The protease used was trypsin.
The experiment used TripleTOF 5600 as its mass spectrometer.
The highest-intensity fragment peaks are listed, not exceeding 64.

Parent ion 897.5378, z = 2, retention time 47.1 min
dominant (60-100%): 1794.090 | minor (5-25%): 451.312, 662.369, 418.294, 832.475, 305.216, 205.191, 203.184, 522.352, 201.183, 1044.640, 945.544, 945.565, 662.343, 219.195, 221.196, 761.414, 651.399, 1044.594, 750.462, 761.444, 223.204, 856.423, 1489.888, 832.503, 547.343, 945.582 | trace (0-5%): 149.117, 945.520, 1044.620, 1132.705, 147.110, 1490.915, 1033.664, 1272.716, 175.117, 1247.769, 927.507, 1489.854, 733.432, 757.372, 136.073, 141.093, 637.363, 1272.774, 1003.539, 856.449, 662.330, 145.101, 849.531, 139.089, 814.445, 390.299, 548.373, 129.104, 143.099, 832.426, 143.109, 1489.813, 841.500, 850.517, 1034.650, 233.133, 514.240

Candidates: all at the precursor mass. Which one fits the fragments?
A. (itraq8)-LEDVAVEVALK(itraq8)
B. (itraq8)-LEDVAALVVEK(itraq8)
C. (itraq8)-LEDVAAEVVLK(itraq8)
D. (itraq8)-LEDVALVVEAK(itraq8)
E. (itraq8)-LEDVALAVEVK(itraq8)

It is D, (itraq8)-LEDVALVVEAK(itraq8). Matched b and y ions per candidate: 9 for A, 9 for B, 9 for C, 16 for D and 11 for E.

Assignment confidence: high
Identified fragments:
a1 390.299
b1 418.294
y1 451.312
y2 522.352
b2 547.343
y3 651.399
b3 662.369
y4-NH3 733.432
y4 750.462
b4 761.444
b5 832.475
y5-NH3 832.503
y5 849.531
b6 945.565
y6-NH3 945.582
y7 1033.664
b7 1044.620
y8 1132.705
y9 1247.769
b9 1272.716
precursor 1794.090